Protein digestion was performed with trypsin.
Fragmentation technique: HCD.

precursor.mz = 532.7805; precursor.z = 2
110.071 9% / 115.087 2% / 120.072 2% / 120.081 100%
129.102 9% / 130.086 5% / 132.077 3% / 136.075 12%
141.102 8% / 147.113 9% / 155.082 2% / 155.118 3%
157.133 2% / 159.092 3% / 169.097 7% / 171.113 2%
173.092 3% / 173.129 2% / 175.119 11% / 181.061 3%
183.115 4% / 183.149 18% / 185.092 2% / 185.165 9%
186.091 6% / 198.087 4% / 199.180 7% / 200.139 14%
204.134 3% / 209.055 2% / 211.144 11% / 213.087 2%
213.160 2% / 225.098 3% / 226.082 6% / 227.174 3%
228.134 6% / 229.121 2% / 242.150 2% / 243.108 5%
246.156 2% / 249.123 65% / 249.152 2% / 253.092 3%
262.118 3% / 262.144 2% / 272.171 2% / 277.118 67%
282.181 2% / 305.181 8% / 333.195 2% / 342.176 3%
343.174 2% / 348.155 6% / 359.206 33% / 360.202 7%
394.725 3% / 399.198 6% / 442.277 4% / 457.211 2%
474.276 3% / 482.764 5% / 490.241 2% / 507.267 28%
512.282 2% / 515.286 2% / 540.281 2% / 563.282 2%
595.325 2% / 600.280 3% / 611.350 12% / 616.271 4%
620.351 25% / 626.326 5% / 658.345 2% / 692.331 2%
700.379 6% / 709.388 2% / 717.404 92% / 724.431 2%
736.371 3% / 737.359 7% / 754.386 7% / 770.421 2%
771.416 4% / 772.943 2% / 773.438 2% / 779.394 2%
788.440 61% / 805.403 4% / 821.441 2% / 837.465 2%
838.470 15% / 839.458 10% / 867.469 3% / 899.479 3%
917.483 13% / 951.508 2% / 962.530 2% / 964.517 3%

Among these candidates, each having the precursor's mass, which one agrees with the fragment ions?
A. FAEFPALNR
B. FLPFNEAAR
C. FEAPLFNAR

Answer: C
Compare the matched b and y ions: 5 for A, 3 for B and 12 for C.

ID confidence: high
Matched peaks: 120.081: imm F; 141.102: int AP-CO; 169.097: int AP; 175.119: y1; 183.149: int PL-CO; 211.144: int PL; 246.156: y2; 249.123: a2; 262.118: int FN; 277.118: b2; 282.181: int APL; 343.174: y3-NH3; 348.155: b3; 359.206: y6++; 360.202: y3; 394.725: y7++; 490.241: y4-NH3; 507.267: y4; 540.281: b5-H2O; 620.351: y5; 700.379: y6-NH3; 717.404: y6; 771.416: y7-NH3; 788.440: y7; 899.479: y8-H2O; 917.483: y8